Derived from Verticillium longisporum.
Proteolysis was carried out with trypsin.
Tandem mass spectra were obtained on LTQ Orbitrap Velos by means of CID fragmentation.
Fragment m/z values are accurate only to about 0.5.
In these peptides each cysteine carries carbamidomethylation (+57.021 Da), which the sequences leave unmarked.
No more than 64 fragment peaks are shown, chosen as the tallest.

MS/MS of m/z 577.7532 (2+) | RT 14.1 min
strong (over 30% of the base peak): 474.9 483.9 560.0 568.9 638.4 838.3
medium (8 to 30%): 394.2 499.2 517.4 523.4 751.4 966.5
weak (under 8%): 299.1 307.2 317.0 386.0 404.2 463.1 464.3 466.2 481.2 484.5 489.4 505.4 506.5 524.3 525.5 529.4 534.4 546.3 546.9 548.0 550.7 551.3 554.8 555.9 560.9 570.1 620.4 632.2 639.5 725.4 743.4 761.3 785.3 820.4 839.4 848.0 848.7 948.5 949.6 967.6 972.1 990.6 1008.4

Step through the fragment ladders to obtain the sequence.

The neutral mass is 1153.492 Da for the 2+ precursor at m/z 577.7532.

The y ions, taken from the C-terminus, build up from water plus a proton (19.018):
y2 307.2: +288.2 = a gap (could be C(+57.02) + K/Q, in either order)
y3 394.2: +87.0 = S
y4 523.4: +129.2 = E
y5 638.4: +115.0 = D
y6 751.4: +113.0 = L/I
y7 838.3: +86.9 = S
y8 966.5: +128.2 = K/Q
Beyond the last y ion, up to the whole peptide (MH+): 188.0 = a gap (could be G + M, or S + T, in either order)

b ladder, starting at 1.007 for a proton, read from the N-terminus:
b? 317.0: +316.0 = a gap (could be C(+57.02) + R, in either order)
b? 404.2: +87.2 = S
b? 517.4: +113.2 = L/I
b? 632.2: +114.8 = D
b? 761.3: +129.1 = E
b? 1008.4: +247.1 = a gap (could be C(+57.02) + S, in either order)
Delta (MH+ - H2O - last b): 128.1 = K/Q

Given the precursor mass, the b ion at 1008.4 and the y ion at 307.2 break bonds that are 160.1 apart: C(+57.02)

Sequence with mass gaps: [188.0](K/Q)SLDESC(K/Q). I and L are not distinguished.

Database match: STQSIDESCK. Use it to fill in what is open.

188.0 Da is ST, whose residues add up to 188.080.
The peptide's calculated mass is 1153.492 Da.

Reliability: confident
Fragment ions: b3-H2O at 299.1; y2 at 307.2; b3 at 317.0; y3 at 394.2; b4 at 404.2; y8-H2O(2+) at 474.9; y8(2+) at 483.9; a5 at 489.4; b5-H2O at 499.2; b5 at 517.4; y4 at 523.4; y4 M+1 at 524.3; y9(2+) at 534.4; p-H2O(2+) at 568.9; y5-H2O at 620.4; b6 at 632.2; y5 at 638.4; y5 M+1 at 639.5; b7-H2O at 743.4; y6 at 751.4; b7 at 761.3; y7 at 838.3; y7 M+1 at 839.4; y8-H2O at 948.5; y8 at 966.5; y8 M+1 at 967.6; b9 at 1008.4